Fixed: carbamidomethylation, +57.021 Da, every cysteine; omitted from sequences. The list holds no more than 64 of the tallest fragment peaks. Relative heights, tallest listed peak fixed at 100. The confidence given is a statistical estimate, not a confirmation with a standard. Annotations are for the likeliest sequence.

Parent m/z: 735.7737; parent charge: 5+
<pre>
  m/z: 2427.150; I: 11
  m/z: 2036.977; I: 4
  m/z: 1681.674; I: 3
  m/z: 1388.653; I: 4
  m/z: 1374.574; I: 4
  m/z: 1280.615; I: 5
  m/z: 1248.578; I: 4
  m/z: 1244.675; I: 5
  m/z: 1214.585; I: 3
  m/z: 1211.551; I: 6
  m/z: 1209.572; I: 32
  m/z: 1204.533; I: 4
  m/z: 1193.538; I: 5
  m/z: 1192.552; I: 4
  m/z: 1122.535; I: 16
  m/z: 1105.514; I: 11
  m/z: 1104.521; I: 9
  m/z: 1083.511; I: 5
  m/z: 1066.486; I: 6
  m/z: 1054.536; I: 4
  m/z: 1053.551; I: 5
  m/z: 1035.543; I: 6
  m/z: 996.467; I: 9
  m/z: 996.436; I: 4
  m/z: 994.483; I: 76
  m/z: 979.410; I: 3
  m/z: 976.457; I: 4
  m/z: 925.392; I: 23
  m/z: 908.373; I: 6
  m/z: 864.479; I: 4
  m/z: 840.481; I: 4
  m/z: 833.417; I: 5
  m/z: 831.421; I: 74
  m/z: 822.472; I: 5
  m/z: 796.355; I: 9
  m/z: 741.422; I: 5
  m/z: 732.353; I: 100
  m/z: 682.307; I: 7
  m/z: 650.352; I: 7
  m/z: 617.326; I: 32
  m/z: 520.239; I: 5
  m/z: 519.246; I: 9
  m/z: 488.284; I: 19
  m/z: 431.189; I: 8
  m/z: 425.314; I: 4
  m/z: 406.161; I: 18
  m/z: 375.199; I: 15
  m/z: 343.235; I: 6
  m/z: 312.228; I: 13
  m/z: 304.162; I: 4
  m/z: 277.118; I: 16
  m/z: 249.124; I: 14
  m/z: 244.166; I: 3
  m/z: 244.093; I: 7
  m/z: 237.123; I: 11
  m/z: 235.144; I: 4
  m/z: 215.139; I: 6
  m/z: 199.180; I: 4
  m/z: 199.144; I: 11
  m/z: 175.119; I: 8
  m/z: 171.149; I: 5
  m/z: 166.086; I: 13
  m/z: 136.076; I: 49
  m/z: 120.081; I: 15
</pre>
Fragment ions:
* 343.235 = y3
* 650.352 = y6
* 864.479 = y8
* 1066.486 = b10
* 2036.977 = b18
* 1054.536 = b19++
* 2427.150 = b22
* 488.284 = y4-H2O
* 732.353 = parent-NH3^5
* 519.246 = int. HHLM
* 120.081 = F immonium
* 136.076 = Y immonium
Shortlist:
- STGNHPVEMLLPLHHLMEAGFDVDVATLSGYPVK (confidence 30%)

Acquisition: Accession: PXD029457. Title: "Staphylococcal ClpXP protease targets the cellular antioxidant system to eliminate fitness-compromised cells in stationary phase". Sample: Staphylococcus aureus. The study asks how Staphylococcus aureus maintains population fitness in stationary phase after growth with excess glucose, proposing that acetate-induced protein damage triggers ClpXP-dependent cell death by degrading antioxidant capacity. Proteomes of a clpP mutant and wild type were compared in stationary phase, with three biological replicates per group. enzyme=trypsin. Tandem mass spectra were obtained on Orbitrap Fusion Lumos.